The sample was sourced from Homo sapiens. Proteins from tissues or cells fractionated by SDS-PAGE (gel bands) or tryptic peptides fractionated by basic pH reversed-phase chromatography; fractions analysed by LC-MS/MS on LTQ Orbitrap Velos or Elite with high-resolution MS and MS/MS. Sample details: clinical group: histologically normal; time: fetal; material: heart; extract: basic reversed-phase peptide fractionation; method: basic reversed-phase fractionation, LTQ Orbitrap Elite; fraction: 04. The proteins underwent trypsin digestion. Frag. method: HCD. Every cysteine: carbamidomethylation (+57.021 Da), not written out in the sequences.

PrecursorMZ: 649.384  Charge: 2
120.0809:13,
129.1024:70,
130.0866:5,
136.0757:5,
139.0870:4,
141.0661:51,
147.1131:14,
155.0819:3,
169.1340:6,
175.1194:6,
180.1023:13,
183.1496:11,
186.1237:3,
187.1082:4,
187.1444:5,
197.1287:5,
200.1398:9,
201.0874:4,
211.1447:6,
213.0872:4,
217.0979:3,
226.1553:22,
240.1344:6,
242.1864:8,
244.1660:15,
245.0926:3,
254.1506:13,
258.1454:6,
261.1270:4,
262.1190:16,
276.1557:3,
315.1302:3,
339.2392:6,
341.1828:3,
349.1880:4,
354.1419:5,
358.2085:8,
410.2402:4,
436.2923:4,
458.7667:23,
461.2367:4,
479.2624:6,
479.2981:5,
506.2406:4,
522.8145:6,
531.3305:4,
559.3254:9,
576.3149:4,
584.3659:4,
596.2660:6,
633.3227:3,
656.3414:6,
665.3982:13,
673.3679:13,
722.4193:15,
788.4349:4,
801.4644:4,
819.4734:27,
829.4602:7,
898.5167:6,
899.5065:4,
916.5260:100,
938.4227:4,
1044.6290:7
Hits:
- [+43.0058]-PIKPPGPPINPK: firm
Chemical formula: C61H100N16O15 | Share of listed intensity explained: 69% | Protein: Titin (TTN, Q8WZ42) | Species: Homo sapiens | Measured neutral mass: 1296.753 Da | Residues the ladder does not order: P7-I9
Fragment ions:
y1-H2O	129.1024
y1-NH3	130.0866
b1	141.0661
y1	147.1131
internal PG	155.0819
internal PI-CO	183.1496
internal PI	211.1447
a2	226.1553
internal IK	242.1864
y2	244.1660
b2	254.1506
internal IKP	339.2392
y3-NH3	341.1828
internal PPGP	349.1880
y3	358.2085
y8^2	410.2402
internal IKPP	436.2923
y9^2	458.7667
b4	479.2981
y10^2	522.8145
b5-NH3	559.3254
internal PGPPIN	576.3149
y6	665.3982
y7	722.4193
y8	819.4734
y9-NH3	899.5065
y9	916.5260
y10	1044.6290